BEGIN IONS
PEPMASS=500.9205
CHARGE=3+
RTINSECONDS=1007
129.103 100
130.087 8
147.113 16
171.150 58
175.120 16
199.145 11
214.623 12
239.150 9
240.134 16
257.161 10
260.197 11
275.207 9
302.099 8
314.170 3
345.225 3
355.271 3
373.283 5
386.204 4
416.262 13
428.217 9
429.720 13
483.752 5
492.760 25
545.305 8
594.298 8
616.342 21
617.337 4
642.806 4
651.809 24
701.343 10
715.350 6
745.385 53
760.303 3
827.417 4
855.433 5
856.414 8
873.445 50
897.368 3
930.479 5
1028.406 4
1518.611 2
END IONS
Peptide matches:
1. VVDADASKGDHMKK (prob. 0.99)
PTMs: none; Calculated mass: 1499.7402 Da; Mass error: -0.4 ppm; Matched intensity: 50%; Bond coverage: 7 of 13; Organism: Mus musculus; Stretches of unproven order: A4-A6, S7-K8, G9-M12
Assigned peaks:
- 129.103: y1-H2O
- 171.150: a2
- 492.760: y9-NH3²⁺
- 651.809: y12²⁺
- 147.113: y1
- 199.145: b2
- 701.343: y13²⁺
- 275.207: y2
- 594.298: y11²⁺
- 302.099: int. DAD
- 130.087: y1-NH3
- 715.350: y6
- 930.479: y8
- 642.806: y12-H2O²⁺
- 314.170: b3
Probably co-isolated: KQEAEAAVR, charge 2, m/z 501.27; its peaks: y1 175.120, b2 257.161, y3 345.225, b3 386.204, y4 416.262, y5 545.305, y6 616.342, y7 745.385, y8 873.445

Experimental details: organism=Mus musculus. Conditions of this sample: material: nuclear extract; extract: GFP-trap immunoprecipitate. Cleavage enzyme: trypsin. The spectra come from Q Exactive HF-X, and fragmentation was by HCD.